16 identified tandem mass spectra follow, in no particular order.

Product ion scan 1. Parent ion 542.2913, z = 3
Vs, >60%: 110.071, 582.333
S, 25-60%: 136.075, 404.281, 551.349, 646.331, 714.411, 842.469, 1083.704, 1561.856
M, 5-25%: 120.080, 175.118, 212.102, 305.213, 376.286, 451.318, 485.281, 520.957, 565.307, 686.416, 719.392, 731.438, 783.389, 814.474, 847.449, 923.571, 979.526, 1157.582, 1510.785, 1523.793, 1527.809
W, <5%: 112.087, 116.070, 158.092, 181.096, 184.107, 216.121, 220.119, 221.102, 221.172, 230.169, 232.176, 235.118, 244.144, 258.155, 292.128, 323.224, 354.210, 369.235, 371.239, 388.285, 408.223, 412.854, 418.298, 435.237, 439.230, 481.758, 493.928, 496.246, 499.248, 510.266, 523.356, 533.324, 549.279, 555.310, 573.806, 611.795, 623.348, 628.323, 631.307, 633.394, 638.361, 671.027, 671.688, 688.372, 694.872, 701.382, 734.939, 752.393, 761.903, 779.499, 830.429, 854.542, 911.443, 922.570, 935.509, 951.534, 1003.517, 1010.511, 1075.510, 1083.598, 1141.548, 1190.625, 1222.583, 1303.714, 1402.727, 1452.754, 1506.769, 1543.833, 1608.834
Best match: (tmtpro)-VFYQHPNLM(ox)R (0.99)
Mods: a TMTpro tag on the N-terminus and oxidation on M9 | Chemical formula: C68[13C]7H114N18[15N]2O18S | Precursor mass error: +0.3 ppm | Intensity explained: 69%
Fragment matches: 110.071: H immonium, 112.087: R-NH3 immonium, 120.080: F immonium, 136.075: Y immonium, 158.092: y1-NH3, 175.118: y1, 184.107: internal PN-CO, 212.102: internal PN, 235.118: internal HP, 258.155: y2-CH4SO, 292.128: internal YQ, 305.213: whole tag, 371.239: y3-CH4SO, 376.286: a1, 404.281: b1, 435.237: y3, 481.758: b5-NH3²⁺, 485.281: y4-CH4SO, 520.957: parent-CH4SO³⁺, 523.356: a2, 549.279: y4, 551.349: b2, 582.333: y5-CH4SO, 646.331: y5, 686.416: a3, 714.411: b3, 719.392: y6-CH4SO, 783.389: y6, 814.474: a4, 842.469: b4, 847.449: y7-CH4SO, 911.443: y7, 951.534: a5, 979.526: b5, 1010.511: y8-CH4SO, 1157.582: y9-CH4SO, 1190.625: b7, 1303.714: b8

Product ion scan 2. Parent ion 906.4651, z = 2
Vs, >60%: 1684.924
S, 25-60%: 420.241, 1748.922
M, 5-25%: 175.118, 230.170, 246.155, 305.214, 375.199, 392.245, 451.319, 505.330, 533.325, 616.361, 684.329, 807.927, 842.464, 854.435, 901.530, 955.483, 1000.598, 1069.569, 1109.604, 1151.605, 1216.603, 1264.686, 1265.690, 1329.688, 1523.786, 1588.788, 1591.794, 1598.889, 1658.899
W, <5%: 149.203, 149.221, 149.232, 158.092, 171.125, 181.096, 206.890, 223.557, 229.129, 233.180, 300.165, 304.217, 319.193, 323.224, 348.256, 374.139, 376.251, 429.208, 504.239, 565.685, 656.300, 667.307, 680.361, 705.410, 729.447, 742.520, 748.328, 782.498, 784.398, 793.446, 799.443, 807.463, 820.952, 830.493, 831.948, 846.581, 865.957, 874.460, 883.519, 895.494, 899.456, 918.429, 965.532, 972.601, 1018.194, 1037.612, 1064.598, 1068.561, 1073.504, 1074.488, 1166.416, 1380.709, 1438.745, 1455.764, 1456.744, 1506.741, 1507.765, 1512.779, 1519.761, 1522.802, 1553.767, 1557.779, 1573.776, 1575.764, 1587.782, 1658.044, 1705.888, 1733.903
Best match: (tmtpro)-DIM(ox)LTAVPM(ox)EEAR (0.99)
Mods: a TMTpro tag on the N-terminus, oxidation on M3 and oxidation on M9 | Chemical formula: C70[13C]7H131N17[15N]2O26S2 | Precursor mass error: +1.5 ppm | Intensity explained: 28% | Organism: Mus musculus
Fragment matches: 158.092: y1-NH3, 175.118: y1, 229.129: y2-NH3, 246.155: y2, 305.214: whole tag, 375.199: y3, 392.245: a1, 420.241: b1, 504.239: y4, 505.330: a2, 533.325: b2, 616.361: b3-CH4SO, 680.361: b3, 684.329: y6-CH4SO, 729.447: b4-CH4SO, 748.328: y6, 793.446: b4, 830.493: b5-CH4SO, 854.435: y8-CH4SO, 874.460: parent-CH4SO²⁺, 901.530: b6-CH4SO, 918.429: y8, 955.483: y9-CH4SO, 965.532: b6, 1000.598: b7-CH4SO, 1064.598: b7, 1068.561: y10-CH4SO

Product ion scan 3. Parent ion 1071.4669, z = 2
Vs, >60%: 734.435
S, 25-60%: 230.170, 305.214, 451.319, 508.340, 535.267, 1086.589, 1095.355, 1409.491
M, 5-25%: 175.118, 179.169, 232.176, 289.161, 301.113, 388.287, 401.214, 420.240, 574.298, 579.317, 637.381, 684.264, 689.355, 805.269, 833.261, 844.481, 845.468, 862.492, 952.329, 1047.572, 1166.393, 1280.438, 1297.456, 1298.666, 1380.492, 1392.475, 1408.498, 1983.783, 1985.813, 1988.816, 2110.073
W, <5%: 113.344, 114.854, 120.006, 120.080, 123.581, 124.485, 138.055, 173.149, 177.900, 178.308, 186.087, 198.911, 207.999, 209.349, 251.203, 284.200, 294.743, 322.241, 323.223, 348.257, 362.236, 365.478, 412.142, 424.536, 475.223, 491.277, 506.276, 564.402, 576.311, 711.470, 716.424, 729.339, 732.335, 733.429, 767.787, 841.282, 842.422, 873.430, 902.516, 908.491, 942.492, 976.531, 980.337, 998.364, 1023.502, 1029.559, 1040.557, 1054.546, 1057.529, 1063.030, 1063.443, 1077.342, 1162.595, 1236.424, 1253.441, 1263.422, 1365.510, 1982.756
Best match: [+304.2071]-DDC[+45.9877]C[+45.9877]FDANQPEGK[+304.2071] (0.90)
Organism: Mus musculus
Fragment matches: 120.080: F immonium, 186.087: internal AN, 301.113: internal DAN, 305.214: whole tag, 420.240: b1, 451.319: y1, 508.340: y2, 535.267: b2, 637.381: y3, 684.264: b3, 716.424: y4-H2O, 734.435: y4, 805.269: a4, 833.261: b4, 844.481: y5-H2O, 845.468: y5-NH3, 862.492: y5, 952.329: a5, 976.531: y6, 980.337: b5, 1029.559: y7-H2O, 1047.572: y7, 1077.342: b6-H2O, 1095.355: b6, 1162.595: y8, 1166.393: b7, 1280.438: b8, 1380.492: a9, 1408.498: b9

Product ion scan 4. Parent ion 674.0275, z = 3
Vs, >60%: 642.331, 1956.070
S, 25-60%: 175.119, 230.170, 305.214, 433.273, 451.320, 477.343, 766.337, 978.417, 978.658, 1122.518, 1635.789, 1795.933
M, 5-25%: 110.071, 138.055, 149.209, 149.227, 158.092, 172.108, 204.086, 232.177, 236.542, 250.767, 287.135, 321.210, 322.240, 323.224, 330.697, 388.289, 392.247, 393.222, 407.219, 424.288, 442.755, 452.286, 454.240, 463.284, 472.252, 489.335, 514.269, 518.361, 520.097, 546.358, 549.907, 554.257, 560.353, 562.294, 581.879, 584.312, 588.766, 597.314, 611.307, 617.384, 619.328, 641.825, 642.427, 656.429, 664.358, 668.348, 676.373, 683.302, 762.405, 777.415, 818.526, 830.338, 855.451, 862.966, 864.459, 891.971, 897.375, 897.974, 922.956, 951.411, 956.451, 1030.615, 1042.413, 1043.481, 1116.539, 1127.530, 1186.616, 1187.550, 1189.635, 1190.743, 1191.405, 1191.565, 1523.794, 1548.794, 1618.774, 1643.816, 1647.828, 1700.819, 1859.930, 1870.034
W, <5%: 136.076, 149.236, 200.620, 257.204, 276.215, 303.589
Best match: (tmtpro)-QIK(tmtpro)PDM(ox)ESYER (0.99)
Mods: a TMTpro tag on the N-terminus, a TMTpro tag on K3 and oxidation on M6 | Chemical formula: C75[13C]14H144N18[15N]4O28S | Precursor mass error: +0.7 ppm | Intensity explained: 25% | Organism: Mus musculus
Fragment matches: 136.076: Y immonium, 158.092: y1-NH3, 175.119: y1, 287.135: y2-NH3, 305.214: whole tag, 433.273: b1, 518.361: a2, 546.358: b2, 554.257: y4, 668.348: parent-NH3³⁺, 683.302: y5, 766.337: y6-CH4SO, 830.338: y6, 978.417: y8-CH4SO, 978.658: b3, 1042.413: y8, 1190.743: b5, 1523.794: y10-CH4SO

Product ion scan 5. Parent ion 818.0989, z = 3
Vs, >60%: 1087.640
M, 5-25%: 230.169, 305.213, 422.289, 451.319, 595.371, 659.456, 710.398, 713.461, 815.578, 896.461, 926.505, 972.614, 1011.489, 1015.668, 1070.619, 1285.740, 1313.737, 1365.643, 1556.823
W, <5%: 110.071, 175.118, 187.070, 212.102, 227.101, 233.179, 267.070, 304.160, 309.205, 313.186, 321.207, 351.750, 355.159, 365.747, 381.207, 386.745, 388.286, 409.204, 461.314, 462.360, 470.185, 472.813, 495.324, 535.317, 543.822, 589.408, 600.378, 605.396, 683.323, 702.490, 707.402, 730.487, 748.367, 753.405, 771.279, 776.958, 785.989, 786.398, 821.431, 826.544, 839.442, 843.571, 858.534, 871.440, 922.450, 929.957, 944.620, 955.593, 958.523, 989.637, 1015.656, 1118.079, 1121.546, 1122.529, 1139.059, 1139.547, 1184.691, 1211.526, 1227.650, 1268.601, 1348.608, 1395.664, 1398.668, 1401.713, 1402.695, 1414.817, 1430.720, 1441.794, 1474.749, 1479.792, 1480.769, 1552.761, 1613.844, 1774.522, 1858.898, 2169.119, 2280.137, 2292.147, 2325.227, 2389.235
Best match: (tmtpro)-RGVLLEDPEQDGEDSGK(tmtpro) (0.99)
Mods: a TMTpro tag on the N-terminus and a TMTpro tag on K17 | Chemical formula: C91[13C]14H172N24[15N]4O38 | Precursor mass error: +0.4 ppm | Intensity explained: 65% | Organism: Mus musculus
Fragment matches: 187.070: internal GE, 227.101: internal PE, 305.213: whole tag, 309.205: b3²⁺, 355.159: internal PEQ, 365.747: b4²⁺, 422.289: b5²⁺, 451.319: y1, 461.314: b1, 470.185: internal DPEQ, 535.317: b7-H2O²⁺, 589.408: a3, 595.371: y3, 600.378: b3-NH3, 683.323: y10²⁺, 702.490: a4, 710.398: y4, 713.461: b4-NH3, 730.487: b4, 815.578: a5, 821.431: y5-H2O, 826.544: b5-NH3, 839.442: y5, 843.571: b5, 896.461: y6, 944.620: a6, 955.593: b6-NH3, 972.614: b6, 1011.489: y7, 1070.619: b7-NH3, 1087.640: b7, 1121.546: y8-H2O, 1122.529: y8-NH3, 1139.547: y8, 1184.691: b8, 1285.740: a9, 1313.737: b9, 1348.608: y10-NH3, 1365.643: y10, 1441.794: b10, 1556.823: b11, 1613.844: b12

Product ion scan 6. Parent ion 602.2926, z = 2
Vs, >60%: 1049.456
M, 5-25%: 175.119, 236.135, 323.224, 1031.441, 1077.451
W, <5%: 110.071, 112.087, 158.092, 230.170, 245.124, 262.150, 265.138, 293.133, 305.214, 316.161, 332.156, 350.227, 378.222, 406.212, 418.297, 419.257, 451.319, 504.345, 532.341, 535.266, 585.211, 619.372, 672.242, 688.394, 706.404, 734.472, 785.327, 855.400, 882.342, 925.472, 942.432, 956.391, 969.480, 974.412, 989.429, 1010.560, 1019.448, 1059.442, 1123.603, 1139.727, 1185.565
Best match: [+304.2071]-NISSC[+45.9877]SSR (0.90)
Organism: Mus musculus
Fragment matches: 112.087: R-NH3 immonium, 158.092: y1-NH3, 175.119: y1, 245.124: y2-NH3, 262.150: y2, 305.214: whole tag, 332.156: y3-NH3, 419.257: b1, 504.345: a2, 532.341: b2, 585.211: y5, 619.372: b3, 672.242: y6, 688.394: b4-H2O, 706.404: b4, 785.327: y7, 855.400: b5, 942.432: b6

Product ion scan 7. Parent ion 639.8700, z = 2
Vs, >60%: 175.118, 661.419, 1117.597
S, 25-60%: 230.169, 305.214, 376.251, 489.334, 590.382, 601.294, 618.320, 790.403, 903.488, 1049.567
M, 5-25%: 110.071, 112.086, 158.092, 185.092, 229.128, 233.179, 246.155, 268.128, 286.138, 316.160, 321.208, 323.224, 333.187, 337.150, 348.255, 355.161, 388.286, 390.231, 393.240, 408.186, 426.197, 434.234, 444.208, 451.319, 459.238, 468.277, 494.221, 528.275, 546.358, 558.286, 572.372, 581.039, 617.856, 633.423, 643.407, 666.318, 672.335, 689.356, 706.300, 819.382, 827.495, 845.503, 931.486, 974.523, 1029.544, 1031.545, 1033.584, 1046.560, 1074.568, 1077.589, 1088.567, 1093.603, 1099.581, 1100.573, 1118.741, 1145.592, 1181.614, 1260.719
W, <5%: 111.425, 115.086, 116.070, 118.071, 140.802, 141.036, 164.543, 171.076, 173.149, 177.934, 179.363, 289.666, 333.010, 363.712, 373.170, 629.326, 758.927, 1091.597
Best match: (tmtpro)-ALTAPSTSAR (0.99)
Mods: a TMTpro tag on the N-terminus | Chemical formula: C48[13C]7H96N14[15N]2O18 | Precursor mass error: -0.7 ppm | Intensity explained: 52% | Organism: Mus musculus
Fragment matches: 112.086: R-NH3 immonium, 158.092: y1-NH3, 175.118: y1, 185.092: internal PS, 229.128: y2-NH3, 246.155: y2, 268.128: internal PST-H2O, 286.138: internal PST, 305.214: whole tag, 316.160: y3-NH3, 333.187: y3, 348.255: a1, 373.170: internal PSTS, 376.251: b1, 434.234: y4, 444.208: internal PSTSA, 489.334: b2, 572.372: b3-H2O, 590.382: b3, 601.294: y6-NH3, 618.320: y6, 633.423: a4, 643.407: b4-H2O, 661.419: b4, 672.335: y7-NH3, 689.356: y7, 790.403: y8, 827.495: b6-H2O, 845.503: b6, 903.488: y9, 1033.584: b8

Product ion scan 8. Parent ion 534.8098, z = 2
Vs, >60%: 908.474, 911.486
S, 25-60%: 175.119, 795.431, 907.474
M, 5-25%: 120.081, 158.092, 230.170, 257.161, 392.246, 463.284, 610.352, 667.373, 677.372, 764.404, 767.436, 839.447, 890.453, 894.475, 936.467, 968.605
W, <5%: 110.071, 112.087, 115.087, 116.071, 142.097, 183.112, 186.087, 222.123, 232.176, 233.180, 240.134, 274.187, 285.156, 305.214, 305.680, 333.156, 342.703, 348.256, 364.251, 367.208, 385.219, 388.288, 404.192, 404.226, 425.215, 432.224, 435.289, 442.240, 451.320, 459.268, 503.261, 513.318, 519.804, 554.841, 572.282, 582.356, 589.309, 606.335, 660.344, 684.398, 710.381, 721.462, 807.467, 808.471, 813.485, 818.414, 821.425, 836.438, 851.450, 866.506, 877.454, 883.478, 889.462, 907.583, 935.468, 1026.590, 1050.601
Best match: (tmtpro)-SAFGQVR (0.99)
Mods: a TMTpro tag on the N-terminus | Chemical formula: C41[13C]7H78N12[15N]2O13 | Precursor mass error: +0.2 ppm | Intensity explained: 37% | Organism: Mus musculus
Fragment matches: 112.087: R-NH3 immonium, 120.081: F immonium, 158.092: y1-NH3, 175.119: y1, 257.161: y2-NH3, 274.187: y2, 285.156: internal GQV, 305.214: whole tag, 333.156: internal FGQ, 364.251: a1, 385.219: y3-NH3, 392.246: b1, 404.192: internal AFGQ, 432.224: internal FGQV, 435.289: a2, 442.240: y4-NH3, 459.268: y4, 463.284: b2, 582.356: a3, 589.309: y5-NH3, 606.335: y5, 610.352: b3, 660.344: y6-NH3, 667.373: b4, 677.372: y6, 767.436: a5, 795.431: b5

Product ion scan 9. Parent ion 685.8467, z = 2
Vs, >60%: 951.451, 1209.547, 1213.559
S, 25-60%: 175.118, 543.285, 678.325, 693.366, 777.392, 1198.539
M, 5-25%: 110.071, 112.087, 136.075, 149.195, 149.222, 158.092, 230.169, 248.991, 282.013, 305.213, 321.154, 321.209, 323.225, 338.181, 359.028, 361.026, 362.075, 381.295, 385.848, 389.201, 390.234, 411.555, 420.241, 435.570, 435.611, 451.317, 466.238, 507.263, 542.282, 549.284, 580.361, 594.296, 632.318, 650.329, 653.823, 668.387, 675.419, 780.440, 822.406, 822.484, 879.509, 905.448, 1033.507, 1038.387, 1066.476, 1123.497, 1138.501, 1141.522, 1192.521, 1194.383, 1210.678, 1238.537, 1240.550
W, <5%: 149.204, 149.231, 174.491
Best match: (tmtpro)-DEEVQQYR (0.99)
Mods: a TMTpro tag on the N-terminus | Chemical formula: C52[13C]7H92N14[15N]2O21 | Precursor mass error: -0.7 ppm | Intensity explained: 41% | Organism: Mus musculus
Fragment matches: 112.087: R-NH3 immonium, 136.075: Y immonium, 158.092: y1-NH3, 175.118: y1, 305.213: whole tag, 321.154: y2-NH3, 338.181: y2, 420.241: b1, 466.238: y3, 549.284: b2, 594.296: y4, 650.329: a3, 678.325: b3, 693.366: y5, 777.392: b4, 822.406: y6, 905.448: b5, 951.451: y7, 1033.507: b6

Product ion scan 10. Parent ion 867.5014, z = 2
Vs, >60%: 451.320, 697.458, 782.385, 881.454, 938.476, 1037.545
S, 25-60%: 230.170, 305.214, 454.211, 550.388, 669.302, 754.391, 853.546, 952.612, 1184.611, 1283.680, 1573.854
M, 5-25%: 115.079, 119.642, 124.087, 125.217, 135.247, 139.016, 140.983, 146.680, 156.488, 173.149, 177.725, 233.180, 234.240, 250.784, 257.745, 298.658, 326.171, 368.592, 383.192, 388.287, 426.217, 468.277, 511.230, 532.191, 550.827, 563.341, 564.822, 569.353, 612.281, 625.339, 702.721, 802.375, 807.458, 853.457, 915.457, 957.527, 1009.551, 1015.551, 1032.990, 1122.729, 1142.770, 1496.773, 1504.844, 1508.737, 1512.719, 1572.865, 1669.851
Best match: [+304.2071]-C[+45.9877]GTGIVGVFVK[+304.2071] (0.90)
Organism: Mus musculus
Fragment matches: 305.214: whole tag, 426.217: a1, 451.320: y1, 454.211: b1, 511.230: b2, 550.388: y2, 612.281: b3, 669.302: b4, 697.458: y3, 754.391: a5, 782.385: b5, 853.457: a6, 853.546: y5, 881.454: b6, 938.476: b7, 952.612: y6, 1009.551: a8, 1037.545: b8, 1122.729: y8, 1184.611: b9, 1283.680: b10

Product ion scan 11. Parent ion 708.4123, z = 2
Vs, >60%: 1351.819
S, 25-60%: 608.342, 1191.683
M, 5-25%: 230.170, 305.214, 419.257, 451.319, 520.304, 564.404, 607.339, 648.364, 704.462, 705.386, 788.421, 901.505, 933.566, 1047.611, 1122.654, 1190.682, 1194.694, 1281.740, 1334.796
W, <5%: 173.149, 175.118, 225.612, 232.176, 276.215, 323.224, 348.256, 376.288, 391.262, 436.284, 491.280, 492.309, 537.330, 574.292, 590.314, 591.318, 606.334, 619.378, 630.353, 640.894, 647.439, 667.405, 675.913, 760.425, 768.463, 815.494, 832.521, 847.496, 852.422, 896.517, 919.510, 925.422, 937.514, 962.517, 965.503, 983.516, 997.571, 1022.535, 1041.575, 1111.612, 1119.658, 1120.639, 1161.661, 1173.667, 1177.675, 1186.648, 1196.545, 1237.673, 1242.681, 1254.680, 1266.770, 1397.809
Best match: (tmtpro)-NTQGM(ox)LK(tmtpro) (0.99)
Mods: a TMTpro tag on the N-terminus, oxidation on M5 and a TMTpro tag on K7 | Chemical formula: C48[13C]14H108N12[15N]4O18S | Precursor mass error: +0.1 ppm | Intensity explained: 26% | Organism: Mus musculus
Fragment matches: 305.214: whole tag, 391.262: a1, 419.257: b1, 451.319: y1, 492.309: a2, 520.304: b2, 564.404: y2, 630.353: b3-H2O, 647.439: y3-CH4SO, 648.364: b3, 704.462: y4-CH4SO, 705.386: b4, 768.463: y4, 788.421: b5-CH4SO, 832.521: y5-CH4SO, 852.422: b5, 896.517: y5, 901.505: b6-CH4SO, 933.566: y6-CH4SO, 937.514: a6, 965.503: b6, 997.571: y6

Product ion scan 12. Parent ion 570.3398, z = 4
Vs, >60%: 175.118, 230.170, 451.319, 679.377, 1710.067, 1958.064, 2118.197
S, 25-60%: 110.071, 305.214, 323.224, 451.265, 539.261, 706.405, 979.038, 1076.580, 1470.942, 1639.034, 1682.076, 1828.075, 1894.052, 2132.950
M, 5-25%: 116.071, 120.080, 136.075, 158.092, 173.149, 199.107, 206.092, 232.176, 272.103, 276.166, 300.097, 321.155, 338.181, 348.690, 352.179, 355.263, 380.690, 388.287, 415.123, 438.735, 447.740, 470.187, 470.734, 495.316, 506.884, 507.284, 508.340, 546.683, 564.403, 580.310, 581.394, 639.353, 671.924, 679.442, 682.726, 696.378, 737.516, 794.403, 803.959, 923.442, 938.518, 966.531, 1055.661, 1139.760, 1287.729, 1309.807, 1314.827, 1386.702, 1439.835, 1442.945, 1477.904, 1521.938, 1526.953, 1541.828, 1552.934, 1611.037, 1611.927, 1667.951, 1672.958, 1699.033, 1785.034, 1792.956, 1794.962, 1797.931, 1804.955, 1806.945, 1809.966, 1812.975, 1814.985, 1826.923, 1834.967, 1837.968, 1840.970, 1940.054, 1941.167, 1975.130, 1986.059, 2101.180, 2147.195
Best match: (tmtpro)-K(tmtpro)WK(tmtpro)EDVELYR (0.99)
Mods: a TMTpro tag on the N-terminus, a TMTpro tag on K1 and a TMTpro tag on K3 | Chemical formula: C87[13C]21H171N19[15N]6O27 | Precursor mass error: -0.1 ppm | Intensity explained: 23% | Organism: Mus musculus
Fragment matches: 136.075: Y immonium, 158.092: y1-NH3, 175.118: y1, 305.214: whole tag, 321.155: y2-NH3, 338.181: y2, 451.265: y3, 580.310: y4, 679.377: y5, 737.516: b1, 794.403: y6, 923.442: y7, 1541.828: y9, 1699.033: b6, 1828.075: b7, 1941.167: b8

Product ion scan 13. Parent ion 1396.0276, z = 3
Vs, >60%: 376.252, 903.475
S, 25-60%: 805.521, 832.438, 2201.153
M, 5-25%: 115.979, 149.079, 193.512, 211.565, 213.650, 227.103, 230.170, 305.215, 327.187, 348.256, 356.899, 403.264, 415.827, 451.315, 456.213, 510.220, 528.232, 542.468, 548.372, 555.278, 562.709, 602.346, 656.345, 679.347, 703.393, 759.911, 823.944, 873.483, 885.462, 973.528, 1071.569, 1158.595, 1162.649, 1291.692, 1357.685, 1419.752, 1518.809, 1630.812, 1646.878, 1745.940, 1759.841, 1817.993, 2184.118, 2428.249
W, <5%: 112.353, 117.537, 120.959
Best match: (tmtpro)-APETEAPASQAGTDEPEPEGTAVQVQENQDTRPK(tmtpro) (0.99)
Mods: a TMTpro tag on the N-terminus and a TMTpro tag on K34 | Chemical formula: C163[13C]14H283N45[15N]4O67 | Precursor mass error: +0.4 ppm | Intensity explained: 80% | Organism: Mus musculus
Fragment matches: 227.103: internal PE, 305.215: whole tag, 348.256: a1, 376.252: b1, 403.264: y4²⁺, 451.315: y1, 510.220: internal PEPEG, 528.232: internal PETEA, 548.372: y2, 555.278: internal PEGTAV, 602.346: b3, 703.393: b4, 759.911: y10²⁺, 805.521: y4, 823.944: y11²⁺, 832.438: b5, 873.483: y12²⁺, 885.462: b6-H2O, 903.475: b6, 1071.569: b8, 1158.595: b9, 1162.649: y7, 1291.692: y8, 1357.685: b11, 1419.752: y9, 1518.809: y10, 1646.878: y11, 1745.940: y12, 1759.841: b15, 2184.118: y17-NH3, 2201.153: y17

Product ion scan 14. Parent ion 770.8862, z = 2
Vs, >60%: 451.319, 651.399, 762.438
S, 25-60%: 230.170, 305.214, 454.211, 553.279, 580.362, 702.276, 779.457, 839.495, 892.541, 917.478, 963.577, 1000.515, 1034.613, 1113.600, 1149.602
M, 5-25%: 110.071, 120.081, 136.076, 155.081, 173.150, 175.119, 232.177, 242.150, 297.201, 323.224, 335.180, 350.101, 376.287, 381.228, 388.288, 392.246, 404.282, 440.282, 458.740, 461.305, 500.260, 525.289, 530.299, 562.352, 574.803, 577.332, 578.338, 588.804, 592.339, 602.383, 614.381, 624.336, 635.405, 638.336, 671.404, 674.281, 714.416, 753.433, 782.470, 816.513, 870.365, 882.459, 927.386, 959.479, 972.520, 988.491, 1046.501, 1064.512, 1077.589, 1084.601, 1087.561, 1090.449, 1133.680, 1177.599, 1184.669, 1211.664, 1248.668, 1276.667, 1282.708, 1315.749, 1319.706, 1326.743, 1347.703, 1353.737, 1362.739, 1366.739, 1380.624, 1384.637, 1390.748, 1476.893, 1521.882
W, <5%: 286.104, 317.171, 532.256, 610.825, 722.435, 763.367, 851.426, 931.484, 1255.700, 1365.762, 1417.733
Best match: [+304.2071]-C[+45.9877]VC[+45.9877]PAGYK[+304.2071] (0.90)
Organism: Mus musculus
Fragment matches: 136.076: Y immonium, 305.214: whole tag, 451.319: y1, 454.211: b1, 525.289: a2, 553.279: b2, 614.381: y2, 671.404: y3, 674.281: a3, 702.276: b3, 839.495: y5, 870.365: b5, 927.386: b6, 988.491: y6, 1087.561: y7, 1090.449: b7

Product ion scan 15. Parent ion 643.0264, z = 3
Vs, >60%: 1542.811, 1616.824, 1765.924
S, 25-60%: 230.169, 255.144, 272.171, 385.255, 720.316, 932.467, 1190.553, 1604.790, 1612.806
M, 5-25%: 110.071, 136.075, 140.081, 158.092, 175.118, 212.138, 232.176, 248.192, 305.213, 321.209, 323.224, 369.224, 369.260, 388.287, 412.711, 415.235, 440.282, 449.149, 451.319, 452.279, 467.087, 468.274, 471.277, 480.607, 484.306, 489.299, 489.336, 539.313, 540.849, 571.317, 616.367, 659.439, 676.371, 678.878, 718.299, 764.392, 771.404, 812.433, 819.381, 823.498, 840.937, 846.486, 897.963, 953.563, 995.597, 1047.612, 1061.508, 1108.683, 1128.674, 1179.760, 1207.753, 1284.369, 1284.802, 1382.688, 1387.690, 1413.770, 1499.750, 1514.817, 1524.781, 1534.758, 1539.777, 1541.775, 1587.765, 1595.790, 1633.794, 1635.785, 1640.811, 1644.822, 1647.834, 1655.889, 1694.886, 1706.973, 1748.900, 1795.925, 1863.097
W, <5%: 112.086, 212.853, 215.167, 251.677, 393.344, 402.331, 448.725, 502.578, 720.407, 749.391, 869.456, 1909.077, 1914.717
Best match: [+304.2071]-K[+304.2071]EELVC[+45.9877]GELPR (0.90)
Organism: Mus musculus
Fragment matches: 112.086: R-NH3 immonium, 158.092: y1-NH3, 175.118: y1, 255.144: y2-NH3, 272.171: y2, 305.213: whole tag, 369.260: b1²⁺, 385.255: y3, 449.149: internal C[+45.9877]GEL, 489.299: b3-H2O²⁺, 571.317: y5, 678.878: b6²⁺, 720.316: y6, 819.381: y7, 932.467: y8, 995.597: b3, 1061.508: y9, 1108.683: b4, 1179.760: a5, 1190.553: y10, 1207.753: b5, 1413.770: b7, 1514.817: a8, 1542.811: b8, 1655.889: b9

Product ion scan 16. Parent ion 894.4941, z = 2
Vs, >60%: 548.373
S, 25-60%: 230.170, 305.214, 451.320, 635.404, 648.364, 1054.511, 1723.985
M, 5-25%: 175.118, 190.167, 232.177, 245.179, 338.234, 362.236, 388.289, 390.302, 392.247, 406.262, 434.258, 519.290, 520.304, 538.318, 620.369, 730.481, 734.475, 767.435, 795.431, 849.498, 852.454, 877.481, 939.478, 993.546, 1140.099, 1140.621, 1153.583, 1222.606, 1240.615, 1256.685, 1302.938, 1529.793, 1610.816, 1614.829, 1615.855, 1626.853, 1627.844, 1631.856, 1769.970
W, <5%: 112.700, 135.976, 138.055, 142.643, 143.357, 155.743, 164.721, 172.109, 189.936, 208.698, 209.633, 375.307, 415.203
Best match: (tmtpro)-TNQFGSDVSPK(tmtpro) (0.99)
Mods: a TMTpro tag on the N-terminus and a TMTpro tag on K11 | Chemical formula: C66[13C]14H128N16[15N]4O25 | Precursor mass error: +1.4 ppm | Intensity explained: 57% | Organism: Mus musculus
Fragment matches: 305.214: whole tag, 406.262: b1, 451.320: y1, 520.304: b2, 548.373: y2, 620.369: a3, 635.404: y3, 648.364: b3, 734.475: y4, 767.435: a4, 795.431: b4, 849.498: y5, 852.454: b5, 939.478: b6, 993.546: y7, 1054.511: b7, 1140.621: y8, 1153.583: b8, 1222.606: b9-H2O, 1240.615: b9

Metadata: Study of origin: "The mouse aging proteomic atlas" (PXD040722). Sample source (organism): Mus musculus. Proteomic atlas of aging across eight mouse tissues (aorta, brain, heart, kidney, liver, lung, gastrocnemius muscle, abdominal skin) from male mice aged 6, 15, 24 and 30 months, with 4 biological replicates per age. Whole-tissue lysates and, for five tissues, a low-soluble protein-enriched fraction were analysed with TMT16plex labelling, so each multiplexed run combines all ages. The sample was digested using trypsin. Run on Orbitrap Fusion Lumos.